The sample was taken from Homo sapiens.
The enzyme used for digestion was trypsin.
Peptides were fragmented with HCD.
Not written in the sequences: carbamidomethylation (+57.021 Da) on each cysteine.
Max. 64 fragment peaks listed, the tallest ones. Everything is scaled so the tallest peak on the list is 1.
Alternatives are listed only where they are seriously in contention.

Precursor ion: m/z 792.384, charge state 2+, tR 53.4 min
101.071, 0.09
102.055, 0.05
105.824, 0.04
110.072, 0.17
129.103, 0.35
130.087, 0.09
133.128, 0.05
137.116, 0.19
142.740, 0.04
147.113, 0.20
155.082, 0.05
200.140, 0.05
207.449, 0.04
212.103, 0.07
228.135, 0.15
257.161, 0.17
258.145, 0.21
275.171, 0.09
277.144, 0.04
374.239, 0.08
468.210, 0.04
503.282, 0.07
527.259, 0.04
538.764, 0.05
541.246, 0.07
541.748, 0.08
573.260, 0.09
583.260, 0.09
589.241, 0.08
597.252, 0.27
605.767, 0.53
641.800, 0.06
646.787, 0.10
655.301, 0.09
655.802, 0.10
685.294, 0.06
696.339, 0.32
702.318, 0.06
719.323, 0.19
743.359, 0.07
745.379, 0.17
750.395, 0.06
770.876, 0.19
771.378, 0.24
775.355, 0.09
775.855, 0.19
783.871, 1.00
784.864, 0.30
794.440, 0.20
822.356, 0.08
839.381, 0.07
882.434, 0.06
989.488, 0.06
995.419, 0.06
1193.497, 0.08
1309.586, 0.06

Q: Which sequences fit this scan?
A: {"[+43.0058]-RMEELHNQEVQK": "confident, 99%"}

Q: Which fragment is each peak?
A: imm Q at 101.071 | imm E at 102.055 | imm H at 110.072 | y1-H2O at 129.103 | y1-NH3 at 130.087 | y1 at 147.113 | internal VQ-CO at 200.140 | internal VQ at 228.135 | y2-H2O at 257.161 | y2-NH3 at 258.145 | y2 at 275.171 | y3 at 374.239 | b7-H2O(2+) at 468.210 | y4 at 503.282 | b8(2+) at 541.246 | b8(2+)+i at 541.748 | b4 at 589.241 | b9-NH3(2+) at 597.252 | b9(2+) at 605.767 | b10-NH3(2+) at 646.787 | b10(2+) at 655.301 | b10(2+)+i at 655.802 | b5-NH3 at 685.294 | b5 at 702.318 | b11(2+) at 719.323 | y6 at 745.379 | precursor-NH3(2+) at 783.871 | b6-NH3 at 822.356 | b6 at 839.381 | y7 at 882.434 | b9-NH3 at 1193.497 | b10 at 1309.586

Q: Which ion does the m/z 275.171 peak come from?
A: m/z 275.171 is y2: the last 2 residues (QK), charge 1+.